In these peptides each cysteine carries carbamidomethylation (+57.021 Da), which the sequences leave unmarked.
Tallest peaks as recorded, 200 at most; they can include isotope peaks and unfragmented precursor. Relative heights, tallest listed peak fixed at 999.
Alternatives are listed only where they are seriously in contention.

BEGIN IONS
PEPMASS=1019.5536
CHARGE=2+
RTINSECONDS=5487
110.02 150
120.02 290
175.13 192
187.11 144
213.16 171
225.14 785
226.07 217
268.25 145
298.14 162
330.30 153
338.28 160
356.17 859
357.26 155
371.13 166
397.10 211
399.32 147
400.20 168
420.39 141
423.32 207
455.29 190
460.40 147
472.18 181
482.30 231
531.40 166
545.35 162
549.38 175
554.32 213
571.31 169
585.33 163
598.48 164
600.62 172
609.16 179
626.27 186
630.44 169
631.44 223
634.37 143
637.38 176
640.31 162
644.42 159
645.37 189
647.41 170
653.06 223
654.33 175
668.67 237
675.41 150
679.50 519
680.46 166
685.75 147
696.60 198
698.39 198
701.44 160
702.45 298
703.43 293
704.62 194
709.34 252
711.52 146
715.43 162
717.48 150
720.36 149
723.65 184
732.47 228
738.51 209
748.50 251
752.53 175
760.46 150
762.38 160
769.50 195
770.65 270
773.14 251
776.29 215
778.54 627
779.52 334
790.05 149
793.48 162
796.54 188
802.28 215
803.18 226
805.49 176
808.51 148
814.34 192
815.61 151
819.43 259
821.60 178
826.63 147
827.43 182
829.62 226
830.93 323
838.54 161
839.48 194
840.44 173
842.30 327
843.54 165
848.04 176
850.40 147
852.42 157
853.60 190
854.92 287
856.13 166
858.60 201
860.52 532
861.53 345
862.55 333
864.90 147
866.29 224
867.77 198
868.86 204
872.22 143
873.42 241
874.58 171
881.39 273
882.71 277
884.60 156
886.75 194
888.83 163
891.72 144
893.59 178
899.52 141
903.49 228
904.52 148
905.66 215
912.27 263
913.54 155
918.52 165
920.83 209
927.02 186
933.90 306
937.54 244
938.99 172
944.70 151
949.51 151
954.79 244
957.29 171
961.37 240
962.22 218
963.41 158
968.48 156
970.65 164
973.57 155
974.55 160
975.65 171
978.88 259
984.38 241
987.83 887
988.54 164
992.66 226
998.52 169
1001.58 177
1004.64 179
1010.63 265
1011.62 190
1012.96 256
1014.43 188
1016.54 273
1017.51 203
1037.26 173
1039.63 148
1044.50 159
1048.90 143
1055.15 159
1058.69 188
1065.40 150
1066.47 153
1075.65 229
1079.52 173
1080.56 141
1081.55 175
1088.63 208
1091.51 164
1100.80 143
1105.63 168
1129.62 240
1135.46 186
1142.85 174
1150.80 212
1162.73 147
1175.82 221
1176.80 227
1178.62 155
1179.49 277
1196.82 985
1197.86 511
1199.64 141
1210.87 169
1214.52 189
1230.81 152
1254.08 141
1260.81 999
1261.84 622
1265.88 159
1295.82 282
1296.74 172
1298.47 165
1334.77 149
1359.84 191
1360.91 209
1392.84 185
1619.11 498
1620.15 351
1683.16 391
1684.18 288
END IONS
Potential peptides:
* SHMPLLVPM[+15.9949]LTGNVLFPR [very high]
Mods: oxidation on M9; Calculated monoisotopic mass: 2037.0904 Da; Intensity explained: 18%; Organism: Toxoplasma gondii; Residues whose order the peaks leave open: S1-H2, P4-L6, P8-L10, T11-N13, V14-P17
Peaks accounted for:
y1	175.13
b2	225.14
b3-H2O	338.28
b3	356.17
b3 13C	357.26
y5	631.44
b6	679.50
b6 13C	680.46
b7-H2O	760.46
b7	778.54
b7 13C	779.52
y15^2	842.30
y8	903.49
y8 13C	904.52
b9-H2O	1004.64
parent-H2O^2	1010.63
y11	1260.81
y11 13C	1261.84
y12	1359.84
y15	1683.16
y15 13C	1684.18

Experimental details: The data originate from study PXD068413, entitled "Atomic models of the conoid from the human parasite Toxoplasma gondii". The analysed material came from Toxoplasma gondii. Protein cleavage by trypsin. What were the spectra measured on? Orbitrap Eclipse. The fragment scans are low resolution (about ±0.5 m/z).